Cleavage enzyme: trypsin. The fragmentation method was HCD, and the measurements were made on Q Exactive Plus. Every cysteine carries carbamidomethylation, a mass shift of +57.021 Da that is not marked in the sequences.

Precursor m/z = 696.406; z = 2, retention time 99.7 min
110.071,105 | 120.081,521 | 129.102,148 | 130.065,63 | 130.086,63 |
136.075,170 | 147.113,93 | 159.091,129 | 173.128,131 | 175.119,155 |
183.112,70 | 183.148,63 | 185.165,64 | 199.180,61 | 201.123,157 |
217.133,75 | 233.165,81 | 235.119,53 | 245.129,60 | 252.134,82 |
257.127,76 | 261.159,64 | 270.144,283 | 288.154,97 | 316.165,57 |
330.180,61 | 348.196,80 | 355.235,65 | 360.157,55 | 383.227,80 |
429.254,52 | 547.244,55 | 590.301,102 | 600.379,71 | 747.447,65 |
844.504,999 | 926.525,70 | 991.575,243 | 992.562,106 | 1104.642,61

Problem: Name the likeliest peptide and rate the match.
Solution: LSSLFPFALLQR, probability 99%

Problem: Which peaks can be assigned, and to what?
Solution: y7 844.504; immonium F 120.081; b3-18 270.144; y8 991.575; b2 201.123; y1 175.119; a2 173.128; b3 288.154; int. LF-28 233.165; b4-18 383.227; int. FP-28 217.133; y5 600.379; b2-18 183.112; y6 747.447; int. LLQ 355.235; int. LF 261.159; y9 1104.642; int. FP 245.129; int. PFA 316.165

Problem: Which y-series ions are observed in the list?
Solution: y1, y5, y6, y7, y8 and y9.